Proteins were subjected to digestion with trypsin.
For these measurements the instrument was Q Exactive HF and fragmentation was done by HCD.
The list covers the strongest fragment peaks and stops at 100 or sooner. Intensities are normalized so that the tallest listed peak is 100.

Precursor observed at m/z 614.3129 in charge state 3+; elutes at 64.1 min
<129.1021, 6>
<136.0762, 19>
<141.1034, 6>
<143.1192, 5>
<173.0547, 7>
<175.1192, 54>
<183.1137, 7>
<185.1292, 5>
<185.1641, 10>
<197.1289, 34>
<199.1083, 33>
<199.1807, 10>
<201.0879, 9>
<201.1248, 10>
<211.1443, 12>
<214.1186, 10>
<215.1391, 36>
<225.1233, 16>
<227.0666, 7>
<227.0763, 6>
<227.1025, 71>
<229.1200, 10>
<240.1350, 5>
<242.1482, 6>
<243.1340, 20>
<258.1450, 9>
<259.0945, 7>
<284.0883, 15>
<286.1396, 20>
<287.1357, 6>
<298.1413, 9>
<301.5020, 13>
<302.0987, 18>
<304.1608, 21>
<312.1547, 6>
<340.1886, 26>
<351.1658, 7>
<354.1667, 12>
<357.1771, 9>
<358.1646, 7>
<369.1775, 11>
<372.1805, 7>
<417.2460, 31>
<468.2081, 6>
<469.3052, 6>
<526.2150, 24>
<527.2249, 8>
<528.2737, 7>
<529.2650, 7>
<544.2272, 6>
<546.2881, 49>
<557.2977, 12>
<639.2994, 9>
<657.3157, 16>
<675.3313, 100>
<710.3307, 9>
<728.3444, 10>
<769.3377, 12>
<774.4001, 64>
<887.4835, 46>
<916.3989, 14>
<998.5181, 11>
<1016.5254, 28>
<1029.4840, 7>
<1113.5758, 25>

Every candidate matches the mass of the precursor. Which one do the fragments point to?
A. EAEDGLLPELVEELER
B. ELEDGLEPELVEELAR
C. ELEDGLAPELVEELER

C, that is, ELEDGLAPELVEELER. b and y ions that find a matching peak: 12 for A, 5 for B and 15 for C.

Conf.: 0.99
Labelled peaks:
173.0547  int DG
175.1192  y(1)
185.1292  int LA
199.1083  int PE-CO
201.1248  int VE-CO
215.1391  a(2)
225.1233  b(2)-H2O
227.1025  int PE
229.1200  int VE
242.1482  int GLA
243.1340  b(2)
259.0945  int EE
284.0883  int EDG-H2O
286.1396  int DGL
287.1357  y(2)-NH3
298.1413  int APE
302.0987  int EDG
304.1608  y(2)
340.1886  int PEL
354.1667  b(3)-H2O
357.1771  int DGLA
372.1805  b(3)
417.2460  y(3)
526.2150  b(5)-H2O
528.2737  y(4)-H2O
529.2650  y(4)-NH3
544.2272  b(5)
546.2881  y(4)
557.2977  y(9)^2
639.2994  b(6)-H2O
657.3157  b(6)
675.3313  y(5)
710.3307  b(7)-H2O
728.3444  b(7)
774.4001  y(6)
887.4835  y(7)
998.5181  y(8)-H2O
1016.5254  y(8)
1113.5758  y(9)